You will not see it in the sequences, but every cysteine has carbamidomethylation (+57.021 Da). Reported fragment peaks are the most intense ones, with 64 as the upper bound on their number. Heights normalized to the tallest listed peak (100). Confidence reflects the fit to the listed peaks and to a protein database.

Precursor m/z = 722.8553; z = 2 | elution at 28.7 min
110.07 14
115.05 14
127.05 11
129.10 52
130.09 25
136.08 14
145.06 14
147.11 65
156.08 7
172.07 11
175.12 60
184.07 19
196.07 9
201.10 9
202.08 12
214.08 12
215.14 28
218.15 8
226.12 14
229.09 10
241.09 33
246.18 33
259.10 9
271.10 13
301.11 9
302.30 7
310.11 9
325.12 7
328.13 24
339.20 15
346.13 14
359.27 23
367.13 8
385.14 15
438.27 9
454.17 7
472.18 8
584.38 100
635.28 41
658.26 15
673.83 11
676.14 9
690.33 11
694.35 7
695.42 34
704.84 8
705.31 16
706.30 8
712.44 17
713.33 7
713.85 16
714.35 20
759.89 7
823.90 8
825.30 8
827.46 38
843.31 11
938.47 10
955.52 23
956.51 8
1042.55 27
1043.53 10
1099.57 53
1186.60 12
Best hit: GGSGSGSQDQPQLVK
Confidence in the match: very high
PTMs: none
Theoretical neutral mass: 1443.6954 Da
Precursor error: +0.5 ppm
Explained intensity: 61%
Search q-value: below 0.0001
Protein: Uncharacterized protein (Esi_0092_0095, D7G8Y0)
Position in protein: 433-447
Protein's organism: Ectocarpus siliculosus
Residues whose order the peaks leave open: P11-Q12
Ions assigned:
584.38  y5
147.11  y1
1099.57  y10
129.10  y1-H2O
827.46  y7
246.18  y2
241.09  b4-H2O
1042.55  y9
130.09  y1-NH3
328.13  b5-H2O
955.52  y8
359.27  y3
714.35  p-NH3^2
184.07  b3-H2O
712.44  y6
713.85  p-H2O^2
339.20  int. PQL
385.14  b6-H2O
346.13  b5
115.05  b2
145.06  int. GS
226.12  int. QP
1186.60  y11
202.08  b3
127.05  int. GS-H2O
259.10  b4
438.27  int. PQLV
472.18  b7-H2O
694.35  y14^2

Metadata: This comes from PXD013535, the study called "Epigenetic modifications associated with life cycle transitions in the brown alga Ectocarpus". The sample was prepared from Ectocarpus siliculosus. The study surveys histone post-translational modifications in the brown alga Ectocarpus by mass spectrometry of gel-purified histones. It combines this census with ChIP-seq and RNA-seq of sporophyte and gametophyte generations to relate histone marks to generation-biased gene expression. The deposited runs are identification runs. Digestion: trypsin. Mass spectrometer: Q Exactive HF-X. Fragmentation method: HCD.